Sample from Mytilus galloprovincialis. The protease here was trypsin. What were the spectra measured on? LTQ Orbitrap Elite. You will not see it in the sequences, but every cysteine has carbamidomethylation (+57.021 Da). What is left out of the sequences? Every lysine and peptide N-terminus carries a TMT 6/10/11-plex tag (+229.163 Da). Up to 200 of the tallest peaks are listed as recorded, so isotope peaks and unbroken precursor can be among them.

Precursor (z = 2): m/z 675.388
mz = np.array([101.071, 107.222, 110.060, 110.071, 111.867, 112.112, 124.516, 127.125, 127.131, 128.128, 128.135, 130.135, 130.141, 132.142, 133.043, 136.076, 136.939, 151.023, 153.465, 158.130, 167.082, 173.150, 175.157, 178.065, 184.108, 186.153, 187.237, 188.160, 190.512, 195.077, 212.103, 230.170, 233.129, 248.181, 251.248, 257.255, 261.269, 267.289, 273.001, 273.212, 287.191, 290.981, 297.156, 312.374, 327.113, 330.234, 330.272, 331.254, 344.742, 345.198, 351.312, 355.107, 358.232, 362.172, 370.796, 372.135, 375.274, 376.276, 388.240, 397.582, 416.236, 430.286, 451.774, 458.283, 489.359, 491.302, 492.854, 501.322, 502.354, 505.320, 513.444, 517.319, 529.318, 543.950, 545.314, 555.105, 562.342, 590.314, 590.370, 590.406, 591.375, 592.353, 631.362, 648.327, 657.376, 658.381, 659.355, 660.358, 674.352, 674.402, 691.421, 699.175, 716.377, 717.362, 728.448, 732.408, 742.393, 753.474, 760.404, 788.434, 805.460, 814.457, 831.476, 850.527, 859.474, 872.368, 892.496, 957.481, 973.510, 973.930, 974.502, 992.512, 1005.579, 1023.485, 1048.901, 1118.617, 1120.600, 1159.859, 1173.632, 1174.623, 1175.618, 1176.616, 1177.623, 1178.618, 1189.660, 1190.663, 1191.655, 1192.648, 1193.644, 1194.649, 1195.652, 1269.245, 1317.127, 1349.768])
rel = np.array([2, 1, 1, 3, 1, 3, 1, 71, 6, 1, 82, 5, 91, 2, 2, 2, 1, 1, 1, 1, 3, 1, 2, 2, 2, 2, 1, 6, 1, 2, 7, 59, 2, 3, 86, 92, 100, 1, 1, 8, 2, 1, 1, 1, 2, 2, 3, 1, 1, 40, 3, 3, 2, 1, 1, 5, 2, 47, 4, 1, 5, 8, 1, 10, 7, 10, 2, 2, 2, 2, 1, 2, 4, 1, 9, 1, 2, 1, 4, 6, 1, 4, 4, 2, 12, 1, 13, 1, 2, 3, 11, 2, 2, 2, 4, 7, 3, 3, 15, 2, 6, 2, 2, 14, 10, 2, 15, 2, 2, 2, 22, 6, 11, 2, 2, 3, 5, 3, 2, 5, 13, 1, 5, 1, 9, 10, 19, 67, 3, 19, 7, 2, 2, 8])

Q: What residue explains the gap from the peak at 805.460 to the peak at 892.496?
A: Taking the difference yields 87.036, in agreement with serine (S), residue mass 87.032.

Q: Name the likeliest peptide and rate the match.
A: DISNTVDK
P(correct): 0.99
Alternative assignments: n/a

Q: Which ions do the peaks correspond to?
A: 127.125 -> reporter | 127.131 -> reporter | 128.128 -> reporter | 128.135 -> reporter | 130.135 -> reporter | 130.141 -> reporter | 230.170 -> intact tag | 345.198 -> b1 | 376.276 -> y1 | 430.286 -> a2 | 458.283 -> b2 | 491.302 -> y2 | 517.319 -> a3 | 545.314 -> b3 | 590.370 -> y3 | 591.375 -> y3+i | 631.362 -> a4 | 659.355 -> b4 | 660.358 -> b4+i | 691.421 -> y4 | 732.408 -> a5 | 742.393 -> b5-H2O | 760.404 -> b5 | 788.434 -> y5-NH3 | 805.460 -> y5 | 831.476 -> a6 | 859.474 -> b6 | 892.496 -> y6 | 957.481 -> b7-NH3 | 974.502 -> b7 | 1005.579 -> y7 | 1349.768 -> p